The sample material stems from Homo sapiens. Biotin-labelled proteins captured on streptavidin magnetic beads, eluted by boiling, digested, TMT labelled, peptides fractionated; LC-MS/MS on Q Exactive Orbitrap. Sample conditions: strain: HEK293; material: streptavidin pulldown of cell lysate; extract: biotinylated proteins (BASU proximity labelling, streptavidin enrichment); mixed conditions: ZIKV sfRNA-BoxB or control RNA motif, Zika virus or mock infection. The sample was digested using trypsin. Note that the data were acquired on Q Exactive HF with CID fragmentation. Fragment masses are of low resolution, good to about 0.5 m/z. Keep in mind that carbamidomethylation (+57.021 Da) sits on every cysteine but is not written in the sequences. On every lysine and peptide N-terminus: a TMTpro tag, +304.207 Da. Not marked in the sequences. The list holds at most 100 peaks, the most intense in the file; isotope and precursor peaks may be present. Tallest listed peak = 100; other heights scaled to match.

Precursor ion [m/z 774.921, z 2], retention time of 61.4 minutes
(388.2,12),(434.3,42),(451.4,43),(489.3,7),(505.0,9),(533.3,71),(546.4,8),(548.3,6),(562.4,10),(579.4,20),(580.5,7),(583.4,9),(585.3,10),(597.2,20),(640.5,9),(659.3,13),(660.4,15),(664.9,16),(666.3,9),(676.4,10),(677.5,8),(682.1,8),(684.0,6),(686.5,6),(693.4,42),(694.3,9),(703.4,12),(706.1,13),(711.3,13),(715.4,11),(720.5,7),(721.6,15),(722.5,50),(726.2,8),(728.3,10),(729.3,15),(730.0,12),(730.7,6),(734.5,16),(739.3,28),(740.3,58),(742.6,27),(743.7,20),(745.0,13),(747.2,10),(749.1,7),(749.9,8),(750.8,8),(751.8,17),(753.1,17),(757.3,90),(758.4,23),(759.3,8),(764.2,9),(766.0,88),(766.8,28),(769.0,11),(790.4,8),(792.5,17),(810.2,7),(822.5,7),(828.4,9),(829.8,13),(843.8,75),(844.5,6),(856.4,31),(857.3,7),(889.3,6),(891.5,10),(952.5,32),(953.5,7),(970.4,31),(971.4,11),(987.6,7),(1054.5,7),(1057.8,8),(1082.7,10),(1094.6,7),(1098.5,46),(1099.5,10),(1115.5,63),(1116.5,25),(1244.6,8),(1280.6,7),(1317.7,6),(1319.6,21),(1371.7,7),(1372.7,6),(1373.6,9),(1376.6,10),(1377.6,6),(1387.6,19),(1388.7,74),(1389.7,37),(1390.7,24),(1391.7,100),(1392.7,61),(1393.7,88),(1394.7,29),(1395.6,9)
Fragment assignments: y(1) +K 451.4, y(2) +Q 579.4, y(3) +N 693.4, y(4) +V 792.5, y(5) +C 952.5, y(6) +Y 1115.5, b(1) +E 434.3, b(2) +Y 597.2, b(3) +C 757.3, b(4) +V 856.4, b(5) +N 970.4, b(6) +Q 1098.5, y(2)-NH3 562.4, y(3)-NH3 676.4, b(3)-H2O 739.3, a(3) 729.3, a(4) 828.4, prec-H2O(2+) 766.0, y(2) M+1 580.5, y(3) M+1 694.3, b(3) M+1 758.4, b(4) M+1 857.3, b(5) M+1 971.4, b(6) M+1 1099.5, y(6) M+1 1116.5
Putative IDs:
#1 EYCVNQK | almost certain, 99%
PTMs: only the fixed ones; Elemental formula: C55[13C]14H111N13[15N]4O20S; Monoisotopic mass: 1547.8263 Da; Explained intensity: 35%; Cleavages seen: 6 of 6; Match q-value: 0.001; Source protein: Ubiquitin carboxyl-terminal hydrolase 16 (USP16, Q9Y5T5); Protein positions: 507-513; Organism: Homo sapiens; Observed mass: 1547.827 Da; Order not fixed by the main ion series: none